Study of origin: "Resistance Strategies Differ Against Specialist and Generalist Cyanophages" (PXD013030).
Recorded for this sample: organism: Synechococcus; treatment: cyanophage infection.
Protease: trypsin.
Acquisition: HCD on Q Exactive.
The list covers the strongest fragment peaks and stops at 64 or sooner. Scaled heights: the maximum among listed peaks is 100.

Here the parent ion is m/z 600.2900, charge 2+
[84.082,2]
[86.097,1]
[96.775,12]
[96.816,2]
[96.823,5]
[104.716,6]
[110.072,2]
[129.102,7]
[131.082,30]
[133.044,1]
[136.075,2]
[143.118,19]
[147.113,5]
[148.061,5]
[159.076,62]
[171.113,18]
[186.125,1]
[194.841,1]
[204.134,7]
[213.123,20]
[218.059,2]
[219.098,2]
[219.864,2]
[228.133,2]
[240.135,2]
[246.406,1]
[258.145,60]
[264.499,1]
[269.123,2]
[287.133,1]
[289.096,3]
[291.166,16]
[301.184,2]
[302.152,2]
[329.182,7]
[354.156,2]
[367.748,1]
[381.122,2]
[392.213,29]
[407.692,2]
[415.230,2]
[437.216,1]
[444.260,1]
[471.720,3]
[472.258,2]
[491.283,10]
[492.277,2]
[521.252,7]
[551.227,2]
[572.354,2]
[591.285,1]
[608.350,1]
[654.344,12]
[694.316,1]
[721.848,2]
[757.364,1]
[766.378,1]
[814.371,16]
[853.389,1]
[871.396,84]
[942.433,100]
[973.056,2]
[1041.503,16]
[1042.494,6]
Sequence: SAVAGC(+57.02)YVTSGK [almost certain, 99%]
Calculated monoisotopic mass: 1198.5652 Da; Precursor mass error: +0.2 ppm; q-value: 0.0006; Measured neutral mass: 1198.565 Da; Residues the ladder does not order: S1-A2
Annotated peaks: y1 = 147.113, y2 = 204.134, y3 = 291.166, y4 = 392.213, y5 = 491.283, y6 = 654.344, y7 = 814.371, y7 2+ = 407.692, y8 = 871.396, y9 = 942.433, y9 2+ = 471.720, y10 = 1041.503, y10 2+ = 521.252, b2 = 159.076, b3 = 258.145, b4 = 329.182, y1-H2O = 129.102, y2-H2O = 186.125, y8-H2O = 853.389, b3-H2O = 240.135, a2 = 131.082, a4 = 301.184, precursor-H2O 2+ = 591.285, int(AV-CO) = 143.118, int(AV) = 171.113, int(GC(+57.02)) = 218.059, int(VAG) = 228.133, int(AGC(+57.02)) = 289.096, int(GC(+57.02)Y) = 381.122, immonium K-NH3 = 84.082, immonium C(cam) = 133.044, immonium Y = 136.075